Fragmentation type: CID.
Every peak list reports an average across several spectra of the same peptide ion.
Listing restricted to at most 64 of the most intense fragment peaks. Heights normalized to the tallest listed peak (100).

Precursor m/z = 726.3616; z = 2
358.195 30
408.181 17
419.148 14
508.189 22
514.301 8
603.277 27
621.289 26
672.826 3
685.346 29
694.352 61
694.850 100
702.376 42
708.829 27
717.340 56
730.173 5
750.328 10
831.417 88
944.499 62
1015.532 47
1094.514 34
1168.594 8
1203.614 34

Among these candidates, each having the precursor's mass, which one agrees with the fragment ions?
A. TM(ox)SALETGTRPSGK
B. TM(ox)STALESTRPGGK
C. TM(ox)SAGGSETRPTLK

Option: B; peptide: TM(ox)STALESTRPGGK.

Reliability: confident, 99%
Matched peaks:
- 358.20: y4
- 514.30: y5
- 702.38: y7
- 831.42: y8
- 944.50: y9
- 1015.53: y10
- 1203.61: y12
- 508.19: b5
- 621.29: b6
- 750.33: b7
- 1094.51: b10
- 685.35: y7-NH3
- 419.15: b4-H2O
- 603.28: b6-H2O
- 694.35: precursor-CH4SO 2+
- 717.34: precursor-H2O 2+
- 694.85: precursor-CH4SO 2+ 13C